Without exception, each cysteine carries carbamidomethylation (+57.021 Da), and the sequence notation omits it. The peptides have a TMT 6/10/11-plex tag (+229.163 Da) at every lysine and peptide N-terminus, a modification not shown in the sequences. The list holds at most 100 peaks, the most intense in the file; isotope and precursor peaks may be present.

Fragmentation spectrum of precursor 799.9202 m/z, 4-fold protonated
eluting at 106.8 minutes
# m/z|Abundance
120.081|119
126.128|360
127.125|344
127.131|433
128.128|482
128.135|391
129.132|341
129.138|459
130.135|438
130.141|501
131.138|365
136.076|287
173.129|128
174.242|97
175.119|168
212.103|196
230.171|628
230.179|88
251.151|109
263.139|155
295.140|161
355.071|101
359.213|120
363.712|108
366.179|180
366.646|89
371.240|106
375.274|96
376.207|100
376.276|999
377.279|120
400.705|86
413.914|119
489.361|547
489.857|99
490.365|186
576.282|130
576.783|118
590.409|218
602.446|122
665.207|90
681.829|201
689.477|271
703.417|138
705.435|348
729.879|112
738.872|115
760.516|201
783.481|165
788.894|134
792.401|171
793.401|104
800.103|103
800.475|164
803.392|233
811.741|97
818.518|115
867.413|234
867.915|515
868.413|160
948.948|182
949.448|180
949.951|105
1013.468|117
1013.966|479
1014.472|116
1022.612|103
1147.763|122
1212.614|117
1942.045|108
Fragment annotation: [(126.128, "reporter"), (127.125, "reporter"), (127.131, "reporter"), (128.128, "reporter"), (128.135, "reporter"), (129.132, "reporter"), (129.138, "reporter"), (130.135, "reporter"), (130.141, "reporter"), (131.138, "reporter"), (136.076, "imm. Y"), (230.171, "whole tag"), (376.276, "y1"), (377.279, "y1 isotope"), (489.361, "y2"), (490.365, "y2 isotope"), (576.282, "b8^2"), (576.783, "b8^2 isotope"), (602.446, "y3"), (681.829, "b10^2"), (689.477, "y4"), (760.516, "y5"), (867.413, "b13^2"), (948.948, "b14^2"), (949.448, "b14^2 isotope"), (949.951, "b14^2 2nd isotope"), (1013.468, "b15^2")]
Peptide call: AAYDREESPNLEEYEPNTVASLLK - probable
Molecular formula: C135[13C]8H224N32[15N]2O48
Theoretical neutral mass: 3195.6341 Da
Share of listed intensity explained: 58%
Cleavages seen: 10 of 23
Observed mass: 3195.652 Da
Residues the ladder does not order: A1-S8, P9-N10, L11-E13, P16-V19

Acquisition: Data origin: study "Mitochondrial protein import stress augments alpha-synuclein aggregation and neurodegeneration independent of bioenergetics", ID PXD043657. The specimen is from Mus musculus. The sample: material: spinal cord, Triton X-100 insoluble fraction; extract: 0.5% Triton X-100 insoluble fraction. Enzyme used for proteolysis: trypsin. Instrument: Orbitrap Fusion Lumos.